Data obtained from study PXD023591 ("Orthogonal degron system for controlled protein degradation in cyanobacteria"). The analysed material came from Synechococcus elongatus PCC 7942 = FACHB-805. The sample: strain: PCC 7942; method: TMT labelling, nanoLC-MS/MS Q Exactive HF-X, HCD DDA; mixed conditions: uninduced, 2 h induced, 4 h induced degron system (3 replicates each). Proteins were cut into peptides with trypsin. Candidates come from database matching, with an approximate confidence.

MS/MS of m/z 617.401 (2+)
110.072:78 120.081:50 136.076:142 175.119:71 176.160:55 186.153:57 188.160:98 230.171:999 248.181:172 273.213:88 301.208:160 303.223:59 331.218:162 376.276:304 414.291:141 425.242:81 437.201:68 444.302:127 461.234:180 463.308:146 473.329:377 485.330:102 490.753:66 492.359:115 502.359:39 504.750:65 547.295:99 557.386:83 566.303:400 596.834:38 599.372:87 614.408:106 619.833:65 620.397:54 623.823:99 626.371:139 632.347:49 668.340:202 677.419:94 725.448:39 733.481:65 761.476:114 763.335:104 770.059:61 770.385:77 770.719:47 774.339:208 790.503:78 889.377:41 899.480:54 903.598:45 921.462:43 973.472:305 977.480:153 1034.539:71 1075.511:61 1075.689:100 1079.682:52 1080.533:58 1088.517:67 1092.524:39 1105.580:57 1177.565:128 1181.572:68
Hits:
1) [TMT6plex]-TILGFPK[TMT6plex], probability 0.99
PTMs: a TMT 6/10/11-plex tag on the N-terminus and a TMT 6/10/11-plex tag on K7
Bonds covered: 6 of 6
Species: Synechococcus elongatus
Fragment annotation:
110.072 78 ?
120.081 50 immonium F
136.076 142 ?
175.119 71 ?
176.160 55 ?
186.153 57 ?
188.160 98 ?
230.171 999 whole tag
248.181 172 ?
273.213 88 ?
301.208 160 ?
303.223 59 a1
331.218 162 b1
376.276 304 y1
414.291 141 ?
425.242 81 ?
437.201 68 ?
444.302 127 b2
461.234 180 ?
463.308 146 ?
473.329 377 y2
485.330 102 ?
490.753 66 ?
492.359 115 ?
502.359 39 ?
504.750 65 ?
547.295 99 ?
557.386 83 b3
566.303 400 ?
596.834 38 ?
599.372 87 ?
614.408 106 b4
619.833 65 ?
620.397 54 y3
623.823 99 ?
626.371 139 ?
632.347 49 ?
668.340 202 ?
677.419 94 y4
725.448 39 ?
733.481 65 a5
761.476 114 b5
763.335 104 ?
770.059 61 ?
770.385 77 ?
770.719 47 ?
774.339 208 ?
790.503 78 y5
889.377 41 ?
899.480 54 ?
903.598 45 ?
921.462 43 ?
973.472 305 ?
977.480 153 ?
1034.539 71 ?
1075.511 61 ?
1075.689 100 ?
1079.682 52 ?
1080.533 58 ?
1088.517 67 ?
1092.524 39 ?
1105.580 57 ?
1177.565 128 ?
1181.572 68 ?